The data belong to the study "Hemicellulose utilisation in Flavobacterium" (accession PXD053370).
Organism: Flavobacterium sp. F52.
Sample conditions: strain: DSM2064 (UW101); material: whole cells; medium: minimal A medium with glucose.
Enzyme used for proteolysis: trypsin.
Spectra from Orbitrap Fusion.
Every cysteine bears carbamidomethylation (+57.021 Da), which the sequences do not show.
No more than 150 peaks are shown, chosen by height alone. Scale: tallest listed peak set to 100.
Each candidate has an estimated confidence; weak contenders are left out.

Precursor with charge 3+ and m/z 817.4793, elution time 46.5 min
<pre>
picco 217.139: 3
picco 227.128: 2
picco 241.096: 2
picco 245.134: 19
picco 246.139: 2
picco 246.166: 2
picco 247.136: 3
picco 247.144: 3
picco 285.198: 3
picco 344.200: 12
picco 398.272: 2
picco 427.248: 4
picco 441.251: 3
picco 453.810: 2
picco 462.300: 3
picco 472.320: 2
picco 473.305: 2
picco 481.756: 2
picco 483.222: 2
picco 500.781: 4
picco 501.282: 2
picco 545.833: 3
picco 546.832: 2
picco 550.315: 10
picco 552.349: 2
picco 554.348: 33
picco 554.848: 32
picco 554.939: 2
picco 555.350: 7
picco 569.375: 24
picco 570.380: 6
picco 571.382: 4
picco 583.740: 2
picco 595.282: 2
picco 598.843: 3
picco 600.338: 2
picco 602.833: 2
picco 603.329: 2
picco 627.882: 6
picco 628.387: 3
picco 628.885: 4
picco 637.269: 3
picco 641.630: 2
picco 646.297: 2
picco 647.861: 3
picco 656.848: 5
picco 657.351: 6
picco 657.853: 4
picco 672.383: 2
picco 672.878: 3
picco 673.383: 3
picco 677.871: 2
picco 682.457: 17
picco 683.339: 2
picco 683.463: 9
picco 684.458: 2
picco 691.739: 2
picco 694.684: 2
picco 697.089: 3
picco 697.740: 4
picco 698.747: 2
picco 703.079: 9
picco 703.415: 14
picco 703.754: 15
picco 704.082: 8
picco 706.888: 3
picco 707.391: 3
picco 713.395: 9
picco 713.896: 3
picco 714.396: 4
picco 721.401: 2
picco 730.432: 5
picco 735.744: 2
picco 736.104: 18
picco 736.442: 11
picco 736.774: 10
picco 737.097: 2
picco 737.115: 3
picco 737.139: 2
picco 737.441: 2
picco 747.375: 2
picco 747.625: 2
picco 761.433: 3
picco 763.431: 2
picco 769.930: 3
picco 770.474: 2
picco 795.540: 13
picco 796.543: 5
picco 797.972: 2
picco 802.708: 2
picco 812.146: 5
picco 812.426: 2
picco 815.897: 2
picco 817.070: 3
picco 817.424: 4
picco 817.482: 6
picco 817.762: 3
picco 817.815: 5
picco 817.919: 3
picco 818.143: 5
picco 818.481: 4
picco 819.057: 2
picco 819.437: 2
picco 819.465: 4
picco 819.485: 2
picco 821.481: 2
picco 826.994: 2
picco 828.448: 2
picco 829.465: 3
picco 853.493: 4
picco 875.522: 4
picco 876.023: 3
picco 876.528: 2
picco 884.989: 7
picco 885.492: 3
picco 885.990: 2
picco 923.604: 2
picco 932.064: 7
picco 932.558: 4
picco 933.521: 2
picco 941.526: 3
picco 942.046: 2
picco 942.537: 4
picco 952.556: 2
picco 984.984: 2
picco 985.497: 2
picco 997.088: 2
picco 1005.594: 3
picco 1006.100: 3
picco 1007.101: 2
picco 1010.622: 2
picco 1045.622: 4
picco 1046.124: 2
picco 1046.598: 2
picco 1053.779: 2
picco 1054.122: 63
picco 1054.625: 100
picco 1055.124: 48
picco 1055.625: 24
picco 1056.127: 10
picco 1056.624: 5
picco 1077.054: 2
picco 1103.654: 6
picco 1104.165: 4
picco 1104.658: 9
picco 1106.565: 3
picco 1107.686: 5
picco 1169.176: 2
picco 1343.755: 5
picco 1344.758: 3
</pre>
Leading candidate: LMVPFIRPEIFPSQILPLLAR (98%)
Modifications: none
Chemical formula: C118H192N28O26S
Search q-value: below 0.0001
Fragment ions: a2 at 217.139, b2 at 245.134, b2 13C at 246.139, b3 at 344.200, y7++ at 398.272, b4 at 441.251, y8++ at 462.300, y4 at 472.320, y10-NH3++ at 545.833, y5-NH3 at 552.349, y10++ at 554.348, y10++ 13C at 554.848, y10++ 13C2 at 555.350, y5 at 569.375, y5 13C at 570.380, y5 13C2 at 571.382, b10++ at 598.843, y11++ at 627.882, y11++ 13C at 628.387, y11++ 13C2 at 628.885, b11++ at 672.383, y6 at 682.457, y6 13C at 683.463, y18+++ at 703.079, y18+++ 13C at 703.415, y18+++ 13C2 at 703.754, y18+++ 13C3 at 704.082, y19+++ at 736.104, y19+++ 13C at 736.442, y19+++ 13C2 at 736.774, y19+++ 13C3 at 737.115, y7 at 795.540, y7 13C at 796.543, p+++ at 817.482, p+++ 13C at 817.815, p+++ 13C2 at 818.143, p+++ 13C3 at 818.481, b14-H2O++ at 819.437, b14++ at 828.448, y15++ at 875.522, y15++ 13C at 876.023, y15++ 13C2 at 876.528, b15++ at 884.989, b15++ 13C at 885.492, b15++ 13C2 at 885.990, y8 at 923.604, y16++ at 932.064, y16++ 13C at 932.558, b16++ at 941.526, y17-NH3++ at 997.088, y17++ at 1005.594, y17++ 13C at 1006.100, y9 at 1010.622, y18-NH3++ at 1045.622, y18-NH3++ 13C at 1046.124, b18++ at 1046.598, y18++ at 1054.122, y18++ 13C at 1054.625, y18++ 13C2 at 1055.124, y18++ 13C3 at 1055.625, y19++ at 1103.654, y19++ 13C at 1104.165, y19++ 13C2 at 1104.658, y10 at 1107.686, y20++ at 1169.176, b11 at 1343.755, b11 13C at 1344.758